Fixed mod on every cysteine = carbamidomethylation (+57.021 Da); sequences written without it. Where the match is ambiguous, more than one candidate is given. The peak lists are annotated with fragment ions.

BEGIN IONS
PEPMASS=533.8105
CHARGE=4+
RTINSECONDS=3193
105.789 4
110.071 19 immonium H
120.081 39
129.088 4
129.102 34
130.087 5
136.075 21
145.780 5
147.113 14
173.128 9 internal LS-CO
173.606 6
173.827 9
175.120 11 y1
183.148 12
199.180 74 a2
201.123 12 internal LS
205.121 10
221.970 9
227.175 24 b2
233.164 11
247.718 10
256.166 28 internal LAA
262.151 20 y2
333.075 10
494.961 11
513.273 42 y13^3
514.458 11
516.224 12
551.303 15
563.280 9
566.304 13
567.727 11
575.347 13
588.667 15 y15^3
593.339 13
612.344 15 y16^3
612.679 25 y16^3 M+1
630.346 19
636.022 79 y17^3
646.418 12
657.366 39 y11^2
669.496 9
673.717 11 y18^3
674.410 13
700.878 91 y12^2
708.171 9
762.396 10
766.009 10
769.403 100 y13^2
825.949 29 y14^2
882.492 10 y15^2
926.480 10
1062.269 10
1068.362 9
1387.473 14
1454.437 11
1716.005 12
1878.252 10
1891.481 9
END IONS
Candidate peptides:
#1 LLAALLHSPQLVERLSESR (high, 99%)
Modified residues: none
Elemental formula: C94H162N28O28
Calculated mass: 2131.2113 Da
Precursor error: +0.7 ppm
Observed mass: 2131.213 Da

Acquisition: Fragmentation: HCD. Source: synthetic peptides.